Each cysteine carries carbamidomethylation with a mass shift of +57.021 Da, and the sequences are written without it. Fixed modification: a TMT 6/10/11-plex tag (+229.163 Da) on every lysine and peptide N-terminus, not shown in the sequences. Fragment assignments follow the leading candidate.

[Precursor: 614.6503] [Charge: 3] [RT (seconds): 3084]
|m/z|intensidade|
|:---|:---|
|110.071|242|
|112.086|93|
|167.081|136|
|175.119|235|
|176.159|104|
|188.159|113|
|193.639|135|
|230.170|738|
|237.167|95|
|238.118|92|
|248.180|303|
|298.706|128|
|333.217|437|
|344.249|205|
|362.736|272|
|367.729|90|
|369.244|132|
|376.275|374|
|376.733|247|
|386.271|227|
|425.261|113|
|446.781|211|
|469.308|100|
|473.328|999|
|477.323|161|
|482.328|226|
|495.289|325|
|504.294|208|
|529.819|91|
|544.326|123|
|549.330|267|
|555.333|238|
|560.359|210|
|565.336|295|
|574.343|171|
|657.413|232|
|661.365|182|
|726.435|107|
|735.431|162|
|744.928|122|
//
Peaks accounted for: y1 at 376.275 | y2 at 473.328 | y2^2 at 237.167 | y3 at 560.359 | y4 at 657.413 | b1 at 386.271 | b1^2 at 193.639 | b3^2 at 298.706 | y5-H3PO4 at 726.435 | b2-NH3 at 482.328 | b4-H3PO4^2 at 333.217 | b5-H3PO4^2 at 376.733 | b6-H3PO4^2 at 425.261 | R-NH3 immonium at 112.086 | intact tag at 230.170
What it could be:
#1 RLPS(ph)SPAS(ph)PSPK (confidence 85%)
#2 RLPSS(ph)PAS(ph)PSPK (confidence 10%)
The doubt is over which residue is modified.
PTMs: phosphorylation on S4 and phosphorylation on S8
Calculated mass: 1840.9255 Da
Share of listed intensity explained: 49%
Bonds covered: 6 of 11
Protein match: Band 4.1-like protein 1 (EPB41L1, Q9H4G0)
Position in protein: 537-548
Species: Homo sapiens
Order not fixed by the main ion series: L2-P3, S4-S8

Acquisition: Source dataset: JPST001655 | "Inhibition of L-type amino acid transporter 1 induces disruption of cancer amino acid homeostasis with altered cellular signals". The sample was prepared from Homo sapiens. Tryptic phosphopeptides enriched by Fe(III)-IMAC, TMT 10-plex labeled, mixed, high pH C18 fractionated; nano LC-MS/MS on Q Exactive, MS2-based TMT quantitation. Conditions of this sample: material: biliary tract cancer cells; strain: KKU-100; time: 30 min; extract: Fe(III)-IMAC phosphopeptide enrichment. The digestion used trypsin. The mass spectrometer was Q Exactive.